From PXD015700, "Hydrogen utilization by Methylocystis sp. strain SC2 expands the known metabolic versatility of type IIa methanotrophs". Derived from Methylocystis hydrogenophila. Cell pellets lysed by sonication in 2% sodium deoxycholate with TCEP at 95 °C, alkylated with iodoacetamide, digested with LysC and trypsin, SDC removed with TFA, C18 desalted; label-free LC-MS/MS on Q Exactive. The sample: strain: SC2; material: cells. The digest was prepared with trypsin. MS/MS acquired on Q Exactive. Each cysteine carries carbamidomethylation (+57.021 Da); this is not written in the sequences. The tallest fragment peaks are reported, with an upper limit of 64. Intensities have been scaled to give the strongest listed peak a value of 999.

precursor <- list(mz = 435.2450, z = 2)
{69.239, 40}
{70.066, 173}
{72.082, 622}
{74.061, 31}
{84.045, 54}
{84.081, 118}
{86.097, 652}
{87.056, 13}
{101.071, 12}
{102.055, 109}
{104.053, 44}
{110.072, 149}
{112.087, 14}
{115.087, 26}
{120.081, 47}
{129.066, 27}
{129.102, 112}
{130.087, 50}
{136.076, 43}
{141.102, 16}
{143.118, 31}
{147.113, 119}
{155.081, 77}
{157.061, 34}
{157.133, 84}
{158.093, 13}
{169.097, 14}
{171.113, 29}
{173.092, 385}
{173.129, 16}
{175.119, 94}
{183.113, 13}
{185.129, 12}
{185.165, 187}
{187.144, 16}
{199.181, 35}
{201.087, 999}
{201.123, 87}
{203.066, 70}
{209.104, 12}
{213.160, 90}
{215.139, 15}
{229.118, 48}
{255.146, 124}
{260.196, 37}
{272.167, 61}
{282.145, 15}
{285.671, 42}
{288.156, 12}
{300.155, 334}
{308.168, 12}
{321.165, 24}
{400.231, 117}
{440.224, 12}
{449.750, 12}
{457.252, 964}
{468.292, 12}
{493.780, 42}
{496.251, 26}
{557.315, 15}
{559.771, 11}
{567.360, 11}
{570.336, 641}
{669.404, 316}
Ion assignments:
mz,ion
201.087,b2
457.252,y5
86.097,imm. L/I
570.336,y6
72.082,imm. V
173.092,a2
300.155,b3
669.404,y7
185.165,internal VL-CO
70.066,imm. P
255.146,y2-NH3
400.231,y4
102.055,imm. E
175.119,y1
213.160,internal VL
201.123,internal EV-CO
84.045,imm. E-H2O
229.118,internal EV
285.671,y6++
143.118,internal LG-CO
171.113,internal LG
129.066,internal GA
141.102,internal AP-CO
282.145,b3-H2O
112.087,imm. R-NH3
169.097,internal AP
158.093,y1-NH3
101.071,internal GA-CO
440.224,y5-NH3
Ranked matches:
  AEVLGGAPR	99%
Modifications: none | Chemical formula: C37H64N12O12 | Calculated monoisotopic mass: 868.4767 Da | Matched intensity: 81% | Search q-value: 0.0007 | Protein match: Transketolase (tkt, A0ABX6EL86) | Location: 602-610 | Neutral mass: 868.475 Da | Residues the ladder does not order: A1-E2, G6-P8